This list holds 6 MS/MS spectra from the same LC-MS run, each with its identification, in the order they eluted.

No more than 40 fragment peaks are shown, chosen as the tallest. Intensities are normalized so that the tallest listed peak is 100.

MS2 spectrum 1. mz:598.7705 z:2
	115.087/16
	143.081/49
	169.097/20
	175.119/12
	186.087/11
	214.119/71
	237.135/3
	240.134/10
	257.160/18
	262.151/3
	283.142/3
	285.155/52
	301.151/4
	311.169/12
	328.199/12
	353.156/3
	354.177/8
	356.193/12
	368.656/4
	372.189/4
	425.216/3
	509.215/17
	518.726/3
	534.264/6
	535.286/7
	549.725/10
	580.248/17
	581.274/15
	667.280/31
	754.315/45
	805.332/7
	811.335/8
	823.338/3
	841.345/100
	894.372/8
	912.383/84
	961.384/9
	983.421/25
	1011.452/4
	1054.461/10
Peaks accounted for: 175.12 (y1 +R), 262.15 (y2 +S), 509.22 (y4 +SC(+57.02)), 580.25 (y5 +A), 667.28 (y6 +S), 754.32 (y7 +S), 841.35 (y8 +S), 912.38 (y9 +A), 983.42 (y10 +A), 1054.46 (y11 +A), 143.08 (b2 +AA), 214.12 (b3 +A), 285.16 (b4 +A), 356.19 (b5 +A), 368.66 (y7-H2O^2+), 823.34 (y8-H2O), 894.37 (y9-H2O), 518.73 (y11-H2O^2+), 425.22 (b6-H2O), 115.09 (a2), 257.16 (a4), 328.20 (a5), 301.15 (int. AAAS)
Peptide candidates:
* AAAAASSSASC(+57.02)SR [almost certain]
Elemental formula: C44H77N17O20S | From protein: Cytoskeleton-associated protein 4 (CKAP4, Q07065)

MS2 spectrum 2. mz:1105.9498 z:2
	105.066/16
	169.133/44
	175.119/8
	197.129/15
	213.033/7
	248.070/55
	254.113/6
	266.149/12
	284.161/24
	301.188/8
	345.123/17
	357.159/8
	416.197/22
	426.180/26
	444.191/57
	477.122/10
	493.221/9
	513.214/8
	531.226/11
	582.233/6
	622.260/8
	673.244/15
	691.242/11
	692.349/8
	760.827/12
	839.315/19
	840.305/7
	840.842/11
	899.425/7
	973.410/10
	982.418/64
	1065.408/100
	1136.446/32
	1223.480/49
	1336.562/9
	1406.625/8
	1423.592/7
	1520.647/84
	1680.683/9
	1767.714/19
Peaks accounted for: 175.12 (y1 +R), 493.22 (y4 +SAC(+57.02)), 622.26 (y5 +E), 839.32 (y7 +GC(+57.02)), 1065.41 (y9 +PE), 1136.45 (y10 +A), 1223.48 (y11 +S), 1336.56 (y12 +L), 1423.59 (y13 +S), 1520.65 (y14 +P), 760.83 (y14^2+), 1680.68 (y15 +C(+57.02)), 840.84 (y15^2+), 1767.71 (y16 +S), 982.42 (y18^2+ +PV), 248.07 (b2 +SC(+57.02)), 345.12 (b3 +P), 444.19 (b4 +V), 531.23 (b5 +S), 973.41 (y18-H2O^2+), 426.18 (b4-H2O), 513.21 (b5-H2O), 673.24 (b6-H2O), 416.20 (a4), 169.13 (int. PV-CO), 197.13 (int. PV), 266.15 (int. PVS-H2O), 284.16 (int. PVS), 357.16 (int. C(+57.02)PV)
Peptide candidates:
* SC(+57.02)PVSC(+57.02)PSLSAPEGC(+57.02)ESAC(+57.02)R [almost certain]
Elemental formula: C85H139N27O34S4 | From protein: IgGFc-binding protein (FCGBP, Q9Y6R7)

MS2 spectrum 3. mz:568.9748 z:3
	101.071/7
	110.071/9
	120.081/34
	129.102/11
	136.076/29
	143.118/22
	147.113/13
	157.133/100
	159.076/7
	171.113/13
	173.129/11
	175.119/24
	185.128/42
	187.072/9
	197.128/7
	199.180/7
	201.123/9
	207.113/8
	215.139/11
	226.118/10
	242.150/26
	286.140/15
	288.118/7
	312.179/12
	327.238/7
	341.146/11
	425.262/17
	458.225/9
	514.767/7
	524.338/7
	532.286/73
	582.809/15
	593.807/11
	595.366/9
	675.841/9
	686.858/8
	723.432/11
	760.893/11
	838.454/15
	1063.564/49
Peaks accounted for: 175.12 (y1 +R), 312.18 (y2 +H), 425.26 (y3 +L), 595.37 (y5 +AV), 723.43 (y6 +Q), 838.45 (y7 +D), 1063.56 (y9 +PQ), 532.29 (y9^2+), 582.81 (y10^2+ +T), 675.84 (y12^2+ +DA), 760.89 (y14^2+ +GL), 185.13 (b2 +AL), 242.15 (b3 +G), 157.13 (a2), 143.12 (int. LG-CO), 159.08 (int. DA-CO), 171.11 (int. LG), 187.07 (int. DA), 226.12 (int. PQ), 286.14 (int. GLD), 288.12 (int. DAT), 341.15 (int. PQD), 101.07 (imm Q), 110.07 (imm H)
Peptide candidates:
* ALGLDATPQDQAVLHR [almost certain]
Elemental formula: C73H121N23O24 | From protein: Protein unc-45 homolog A (UNC45A, Q9H3U1)

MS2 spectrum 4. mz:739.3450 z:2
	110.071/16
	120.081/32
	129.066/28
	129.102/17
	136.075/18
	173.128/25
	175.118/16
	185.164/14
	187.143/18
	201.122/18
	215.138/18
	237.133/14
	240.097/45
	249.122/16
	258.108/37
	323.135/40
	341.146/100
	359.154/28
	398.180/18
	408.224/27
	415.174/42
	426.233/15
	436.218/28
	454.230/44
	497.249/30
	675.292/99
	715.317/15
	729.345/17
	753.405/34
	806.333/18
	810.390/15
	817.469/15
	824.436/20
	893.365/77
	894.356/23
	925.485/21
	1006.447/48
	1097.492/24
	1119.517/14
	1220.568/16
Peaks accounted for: 415.17 (y3 +HVC(+57.02)), 675.29 (y5 +PY), 806.33 (y6 +M), 893.37 (y7 +S), 1006.45 (y8 +I), 1119.52 (y9 +L), 1220.57 (y10 +T), 258.11 (b2 +EQ), 359.15 (b3 +T), 240.10 (b2-H2O), 341.15 (b3-H2O), 454.23 (b4-H2O), 173.13 (int. IS-CO), 187.14 (int. TL-CO), 201.12 (int. IS), 215.14 (int. TL), 237.13 (int. HV), 398.18 (int. PYH), 497.25 (int. PYHV), 110.07 (imm H), 136.08 (imm Y)
Peptide candidates:
* EQTLISMPYHVC(+57.02) [almost certain]
Elemental formula: C64H100N16O20S2 | From protein: Translocation protein SEC63 homolog (SEC63, Q9UGP8)

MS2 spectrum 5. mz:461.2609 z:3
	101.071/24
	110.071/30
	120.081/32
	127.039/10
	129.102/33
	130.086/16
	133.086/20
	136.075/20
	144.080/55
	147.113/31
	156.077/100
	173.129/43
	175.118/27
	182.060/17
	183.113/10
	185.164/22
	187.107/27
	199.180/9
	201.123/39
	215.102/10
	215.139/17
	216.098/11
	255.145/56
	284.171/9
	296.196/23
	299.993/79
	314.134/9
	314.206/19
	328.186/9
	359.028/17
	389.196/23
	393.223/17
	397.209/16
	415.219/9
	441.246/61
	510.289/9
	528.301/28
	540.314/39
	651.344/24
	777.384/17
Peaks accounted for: 156.08 (y1 +H), 255.15 (y2 +V), 441.25 (y4 +SV), 540.31 (y5 +V), 201.12 (b2 +LS), 314.21 (b3 +L), 528.30 (b5 +VD), 651.34 (y6-NH3), 183.11 (b2-H2O), 296.20 (b3-H2O), 510.29 (b5-H2O), 173.13 (a2), 187.11 (int. VS), 215.10 (int. VD), 216.10 (int. SQ), 328.19 (int. LVD), 415.22 (int. SLVD), 101.07 (imm Q), 110.07 (imm H)
Peptide candidates:
* LSLVDVSQVSVVH [almost certain]
Elemental formula: C61H104N16O20 | From protein: SPRY domain-containing protein 4 (SPRYD4, Q8WW59)

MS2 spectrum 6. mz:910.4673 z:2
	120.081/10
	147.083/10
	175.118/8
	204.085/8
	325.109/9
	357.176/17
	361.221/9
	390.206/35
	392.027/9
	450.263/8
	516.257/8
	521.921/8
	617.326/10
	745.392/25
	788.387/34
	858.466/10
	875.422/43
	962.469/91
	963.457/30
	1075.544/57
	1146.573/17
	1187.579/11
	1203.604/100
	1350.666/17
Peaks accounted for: 175.12 (y1 +R), 390.21 (y3 +SQ), 788.39 (y8), 875.42 (y9 +S), 962.47 (y10 +S), 1075.54 (y11 +L), 1146.57 (y12 +A), 1350.67 (y14 +FG), 617.33 (b6), 745.39 (b8 +GA), 858.47 (b9 +L), 1203.60 (b13), 120.08 (imm F)
Peptide candidates:
* GLIDAFGALSSGNGAVSQR [almost certain]
Elemental formula: C77H126N24O27 | From protein: Calcium-activated chloride channel regulator 1 (CLCA1, A8K7I4)

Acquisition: Taxonomy: Homo sapiens. Sample details: material: colorectal tissue, microdissected cells (FFPE); clinical group: adenoma. Fragmented by HCD.